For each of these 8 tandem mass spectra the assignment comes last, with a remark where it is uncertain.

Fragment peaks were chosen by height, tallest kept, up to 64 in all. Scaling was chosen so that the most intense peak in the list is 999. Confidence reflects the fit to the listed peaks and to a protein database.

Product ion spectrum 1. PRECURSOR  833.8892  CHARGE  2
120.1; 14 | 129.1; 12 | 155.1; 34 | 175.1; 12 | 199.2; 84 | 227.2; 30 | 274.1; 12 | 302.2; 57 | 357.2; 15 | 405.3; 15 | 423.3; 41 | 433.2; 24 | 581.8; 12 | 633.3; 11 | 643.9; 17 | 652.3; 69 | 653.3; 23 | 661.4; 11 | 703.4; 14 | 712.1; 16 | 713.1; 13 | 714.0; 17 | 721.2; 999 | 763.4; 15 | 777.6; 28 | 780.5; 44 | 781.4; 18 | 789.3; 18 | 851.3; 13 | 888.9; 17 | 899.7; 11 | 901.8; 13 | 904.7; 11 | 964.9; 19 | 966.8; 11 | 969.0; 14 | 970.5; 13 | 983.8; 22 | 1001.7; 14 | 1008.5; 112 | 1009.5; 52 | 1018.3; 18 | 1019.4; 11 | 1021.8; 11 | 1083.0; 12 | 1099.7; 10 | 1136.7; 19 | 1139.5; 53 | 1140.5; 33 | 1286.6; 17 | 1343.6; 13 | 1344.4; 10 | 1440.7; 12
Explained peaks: 175.1 [y1+], 423.3 [y3+], 652.3 [y6+], 780.5 [y7+], 1008.5 [y8+], 1139.5 [y9+], 721.2 [y12++], 777.6 [y13++], 227.2 [b2+], 199.2 [a2+], 653.3 [y6+ iso1], 781.4 [y7+ iso1], 1009.5 [y8+ iso1], 1140.5 [y9+ iso1]
What it could be:
  IIPGFMC[+125.0477]QGGDFTR, good

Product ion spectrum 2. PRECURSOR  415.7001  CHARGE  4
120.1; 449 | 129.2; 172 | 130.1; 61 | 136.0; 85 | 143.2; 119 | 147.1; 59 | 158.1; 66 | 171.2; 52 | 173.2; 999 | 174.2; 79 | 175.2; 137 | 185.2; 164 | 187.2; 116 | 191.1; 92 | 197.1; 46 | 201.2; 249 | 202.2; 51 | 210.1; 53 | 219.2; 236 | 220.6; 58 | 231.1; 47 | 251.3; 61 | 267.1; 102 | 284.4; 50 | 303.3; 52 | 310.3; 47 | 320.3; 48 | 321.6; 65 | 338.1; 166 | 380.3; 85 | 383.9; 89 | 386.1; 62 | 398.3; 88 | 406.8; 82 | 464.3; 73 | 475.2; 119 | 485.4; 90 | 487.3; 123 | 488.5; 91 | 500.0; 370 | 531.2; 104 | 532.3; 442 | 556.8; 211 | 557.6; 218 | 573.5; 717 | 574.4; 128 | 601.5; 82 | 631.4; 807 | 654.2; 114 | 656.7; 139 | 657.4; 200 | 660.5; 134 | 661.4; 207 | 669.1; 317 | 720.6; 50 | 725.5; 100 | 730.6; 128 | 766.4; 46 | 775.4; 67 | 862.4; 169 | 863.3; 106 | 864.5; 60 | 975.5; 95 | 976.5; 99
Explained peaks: 175.2 [y1+], 303.3 [y2+], 531.2 [y3+], 660.5 [y4+], 775.4 [y5+], 862.4 [y6+], 975.5 [y7+], 656.7 [y10++], 730.6 [y11++], 201.2 [b2+], 158.1 [y1-NH3+], 173.2 [a2+], 120.1 [immonium F], 863.3 [y6+ iso1]
What it could be:
  TVFAEHISDEC[+125.0477]KR, good

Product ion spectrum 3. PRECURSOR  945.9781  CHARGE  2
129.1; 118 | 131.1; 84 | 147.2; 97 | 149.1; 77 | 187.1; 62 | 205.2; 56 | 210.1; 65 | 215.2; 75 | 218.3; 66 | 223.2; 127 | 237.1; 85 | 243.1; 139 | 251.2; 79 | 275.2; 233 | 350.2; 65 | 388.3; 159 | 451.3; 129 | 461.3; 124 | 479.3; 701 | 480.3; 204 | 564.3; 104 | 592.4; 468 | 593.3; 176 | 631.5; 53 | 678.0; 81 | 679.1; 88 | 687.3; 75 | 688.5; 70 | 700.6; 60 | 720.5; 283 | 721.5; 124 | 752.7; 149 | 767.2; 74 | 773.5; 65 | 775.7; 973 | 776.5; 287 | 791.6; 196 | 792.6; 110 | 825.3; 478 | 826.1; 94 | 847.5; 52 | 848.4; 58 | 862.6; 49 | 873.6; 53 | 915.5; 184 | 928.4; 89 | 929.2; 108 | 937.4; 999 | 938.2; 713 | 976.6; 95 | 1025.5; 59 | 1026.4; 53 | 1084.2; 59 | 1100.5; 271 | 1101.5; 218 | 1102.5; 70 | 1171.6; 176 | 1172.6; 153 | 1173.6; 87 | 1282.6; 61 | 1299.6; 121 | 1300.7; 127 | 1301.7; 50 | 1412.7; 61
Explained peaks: 147.2 [y1+], 218.3 [y2+], 275.2 [y3+], 388.3 [y4+], 687.3 [y7+], 915.5 [y8+], 1100.5 [y10+], 1171.6 [y11+], 1299.6 [y12+], 1412.7 [y13+], 775.7 [y14++], 825.3 [y15++], 243.1 [b2+], 479.3 [b4+], 592.4 [b5+], 720.5 [b6+], 791.6 [b7+], 848.4 [b8+], 976.6 [b9+], 631.5 [b11++], 752.7 [b13++], 129.1 [y1-H2O+], 1025.5 [y9-H2O+], 1282.6 [y12-NH3+], 461.3 [b4-H2O+], 773.5 [b7-H2O+], 215.2 [a2+], 451.3 [a4+], 564.3 [a5+], 937.4 [precursor-H2O++], 480.3 [b4+ iso1], 593.3 [b5+ iso1], 721.5 [b6+ iso1], 792.6 [b7+ iso1], 1101.5 [y10+ iso1], 1172.6 [y11+ iso1]
What it could be:
  EIVHIQAGQC[+125.0477]GNQIGAK, tentative
  EIVHLQAGQC[+125.0477]GNQIGAK, tentative
The I/L forms fit the peaks equally well.

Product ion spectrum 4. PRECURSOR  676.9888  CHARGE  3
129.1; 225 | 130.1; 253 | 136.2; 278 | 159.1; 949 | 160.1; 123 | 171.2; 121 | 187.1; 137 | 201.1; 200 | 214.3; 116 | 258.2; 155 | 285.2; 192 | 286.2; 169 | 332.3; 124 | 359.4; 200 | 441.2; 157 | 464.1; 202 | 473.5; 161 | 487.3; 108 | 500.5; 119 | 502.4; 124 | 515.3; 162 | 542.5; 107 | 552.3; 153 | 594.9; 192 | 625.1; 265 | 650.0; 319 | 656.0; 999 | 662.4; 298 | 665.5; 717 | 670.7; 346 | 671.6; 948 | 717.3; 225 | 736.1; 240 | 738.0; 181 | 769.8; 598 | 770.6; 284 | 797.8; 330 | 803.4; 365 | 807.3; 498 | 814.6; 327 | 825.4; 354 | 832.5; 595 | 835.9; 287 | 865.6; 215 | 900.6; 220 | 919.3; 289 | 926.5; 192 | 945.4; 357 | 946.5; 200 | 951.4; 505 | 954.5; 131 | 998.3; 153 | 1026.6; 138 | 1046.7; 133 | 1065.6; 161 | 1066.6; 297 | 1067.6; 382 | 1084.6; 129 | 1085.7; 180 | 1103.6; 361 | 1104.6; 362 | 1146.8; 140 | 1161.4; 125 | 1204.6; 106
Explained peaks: 717.3 [y4+], 359.4 [y4++], 832.5 [y5+], 945.4 [y6+], 473.5 [y6++], 1103.6 [y8+], 552.3 [y8++], 1204.6 [y9+], 814.6 [y12++], 951.4 [y15++], 515.3 [b5+], 258.2 [b5++], 662.4 [b6+], 825.4 [b7+], 926.5 [b8+], 1084.6 [b10+], 130.1 [y1-NH3+], 487.3 [a5+], 136.2 [immonium Y], 159.1 [immonium W], 946.5 [y6+ iso1]
What it could be:
  KGTDIM[+15.9949]YTGTLDC[+125.0477]WRK, good

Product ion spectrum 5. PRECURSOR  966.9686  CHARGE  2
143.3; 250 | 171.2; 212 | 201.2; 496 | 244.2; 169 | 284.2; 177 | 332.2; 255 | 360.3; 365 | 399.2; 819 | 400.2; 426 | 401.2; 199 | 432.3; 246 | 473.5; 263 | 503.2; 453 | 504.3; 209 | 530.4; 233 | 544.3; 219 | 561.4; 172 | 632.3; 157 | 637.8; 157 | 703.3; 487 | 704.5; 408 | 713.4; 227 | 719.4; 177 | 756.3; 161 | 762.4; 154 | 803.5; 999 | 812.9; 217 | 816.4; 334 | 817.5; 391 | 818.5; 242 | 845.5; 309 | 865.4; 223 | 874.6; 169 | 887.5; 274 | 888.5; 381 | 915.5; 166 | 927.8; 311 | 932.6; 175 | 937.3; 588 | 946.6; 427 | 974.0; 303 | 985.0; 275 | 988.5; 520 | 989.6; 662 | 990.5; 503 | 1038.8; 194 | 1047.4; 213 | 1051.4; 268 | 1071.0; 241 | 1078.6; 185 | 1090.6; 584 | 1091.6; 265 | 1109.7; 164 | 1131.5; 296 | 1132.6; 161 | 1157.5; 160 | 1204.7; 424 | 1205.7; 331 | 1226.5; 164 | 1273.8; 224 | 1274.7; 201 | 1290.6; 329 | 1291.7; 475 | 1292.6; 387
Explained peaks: 432.3 [y3+], 503.2 [y4+], 632.3 [y5+], 703.3 [y6+], 816.4 [y7+], 887.5 [y8+], 988.5 [y9+], 1290.6 [y12+], 171.2 [b2+], 399.2 [b3+]
What it could be:
  AVC[+125.0477]MLSNTTAIAEAWAR, good

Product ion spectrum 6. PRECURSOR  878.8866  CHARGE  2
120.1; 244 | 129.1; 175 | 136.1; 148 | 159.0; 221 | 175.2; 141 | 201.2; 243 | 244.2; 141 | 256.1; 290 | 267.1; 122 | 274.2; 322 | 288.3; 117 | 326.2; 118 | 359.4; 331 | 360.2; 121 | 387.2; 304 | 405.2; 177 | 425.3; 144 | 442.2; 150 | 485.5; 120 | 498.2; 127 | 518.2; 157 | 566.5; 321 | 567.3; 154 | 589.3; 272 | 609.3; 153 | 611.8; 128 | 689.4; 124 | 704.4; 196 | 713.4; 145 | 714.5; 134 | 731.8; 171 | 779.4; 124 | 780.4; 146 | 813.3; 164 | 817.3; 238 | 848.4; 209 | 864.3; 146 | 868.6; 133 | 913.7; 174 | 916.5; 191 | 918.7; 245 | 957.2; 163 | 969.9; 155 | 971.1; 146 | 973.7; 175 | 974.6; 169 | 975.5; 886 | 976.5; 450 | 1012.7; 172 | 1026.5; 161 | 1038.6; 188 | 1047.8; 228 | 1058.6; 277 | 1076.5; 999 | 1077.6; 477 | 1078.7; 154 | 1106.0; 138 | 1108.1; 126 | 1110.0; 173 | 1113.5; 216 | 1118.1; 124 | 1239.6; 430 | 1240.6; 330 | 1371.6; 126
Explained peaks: 175.2 [y1+], 589.3 [y3+], 704.4 [y4+], 817.3 [y5+], 975.5 [y7+], 1076.5 [y8+], 1239.6 [y9+], 274.2 [b3+], 387.2 [b4+], 518.2 [b5+], 256.1 [b3-H2O+], 136.1 [immonium Y], 976.5 [y7+ iso1], 1077.6 [y8+ iso1], 1240.6 [y9+ iso1]
What it could be:
  GTDIMYTGTLDC[+125.0477]WR, good

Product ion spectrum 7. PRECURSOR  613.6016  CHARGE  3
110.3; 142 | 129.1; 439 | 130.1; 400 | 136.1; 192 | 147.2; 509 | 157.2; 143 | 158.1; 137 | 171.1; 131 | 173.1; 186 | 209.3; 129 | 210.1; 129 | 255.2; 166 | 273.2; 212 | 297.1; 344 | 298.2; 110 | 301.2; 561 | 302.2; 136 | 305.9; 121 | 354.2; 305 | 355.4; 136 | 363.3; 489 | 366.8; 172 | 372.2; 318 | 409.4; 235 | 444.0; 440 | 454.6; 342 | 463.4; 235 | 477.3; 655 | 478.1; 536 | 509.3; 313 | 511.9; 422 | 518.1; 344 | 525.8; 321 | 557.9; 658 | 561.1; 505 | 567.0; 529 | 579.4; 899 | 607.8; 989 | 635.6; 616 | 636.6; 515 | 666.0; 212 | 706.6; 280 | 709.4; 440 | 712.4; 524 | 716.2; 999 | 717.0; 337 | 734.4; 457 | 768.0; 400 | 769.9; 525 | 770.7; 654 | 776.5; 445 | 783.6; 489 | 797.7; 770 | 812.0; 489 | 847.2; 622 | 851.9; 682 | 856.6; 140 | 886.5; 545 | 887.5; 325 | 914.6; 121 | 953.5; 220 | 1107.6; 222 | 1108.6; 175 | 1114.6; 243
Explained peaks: 147.2 [y1+], 409.4 [y3+], 886.5 [y8+], 444.0 [y8++], 1114.6 [y9+], 557.9 [y9++], 666.0 [y11++], 734.4 [y12++], 769.9 [y13++], 851.9 [y14++], 301.2 [b2+], 372.2 [b3+], 509.3 [b4+], 255.2 [b4++], 305.9 [b5++], 363.3 [b6++], 953.5 [b7+], 477.3 [b7++], 525.8 [b8++], 1107.6 [b9+], 716.2 [b12++], 797.7 [b13++], 847.2 [b14++], 129.1 [y1-H2O+], 273.2 [a2+], 607.8 [precursor-H2O+++], 110.3 [immonium H], 136.1 [immonium Y], 887.5 [y8+ iso1], 1108.6 [b9+ iso1]
What it could be:
  HYAHTDC[+125.0477]PGHADYVK, good

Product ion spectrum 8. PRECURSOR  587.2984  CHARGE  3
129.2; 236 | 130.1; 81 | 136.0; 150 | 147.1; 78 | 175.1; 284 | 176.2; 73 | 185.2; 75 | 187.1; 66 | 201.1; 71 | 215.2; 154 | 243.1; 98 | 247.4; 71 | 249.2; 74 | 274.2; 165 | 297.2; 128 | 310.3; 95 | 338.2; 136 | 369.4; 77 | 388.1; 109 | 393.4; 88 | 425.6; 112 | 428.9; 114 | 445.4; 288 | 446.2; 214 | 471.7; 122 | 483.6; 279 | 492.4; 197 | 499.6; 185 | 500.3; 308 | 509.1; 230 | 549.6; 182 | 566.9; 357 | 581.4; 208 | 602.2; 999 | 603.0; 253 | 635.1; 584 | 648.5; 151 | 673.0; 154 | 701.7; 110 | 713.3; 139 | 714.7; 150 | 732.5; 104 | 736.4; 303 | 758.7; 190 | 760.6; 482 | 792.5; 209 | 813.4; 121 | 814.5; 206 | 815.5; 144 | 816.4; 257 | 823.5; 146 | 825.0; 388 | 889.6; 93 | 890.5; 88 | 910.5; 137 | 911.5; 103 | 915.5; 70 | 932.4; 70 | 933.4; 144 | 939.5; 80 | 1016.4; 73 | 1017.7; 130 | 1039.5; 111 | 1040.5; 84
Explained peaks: 147.1 [y1+], 388.1 [y4+], 648.5 [y6+], 910.5 [y8+], 1039.5 [y9+], 635.1 [y11++], 393.4 [b3+], 492.4 [b4+], 297.2 [b5++], 425.6 [b7++], 483.6 [b8++], 201.1 [y2-NH3+], 581.4 [precursor-H2O+++], 1040.5 [y9+ iso1]
What it could be:
  RVHVTQEDFEMAVAK, good
Formula: C76H122N22O24S; Order not shown by the fragments: R1-H3, E10-M11, A12-A14

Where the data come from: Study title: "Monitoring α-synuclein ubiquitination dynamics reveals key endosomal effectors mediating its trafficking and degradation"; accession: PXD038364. Origin (species): Homo sapiens. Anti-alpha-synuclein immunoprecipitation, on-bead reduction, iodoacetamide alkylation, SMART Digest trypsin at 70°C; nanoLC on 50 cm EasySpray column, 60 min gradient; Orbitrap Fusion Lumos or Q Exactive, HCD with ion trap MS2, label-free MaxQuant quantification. The enzyme used for digestion was trypsin. Expect fragment mass errors of up to 0.5 m/z.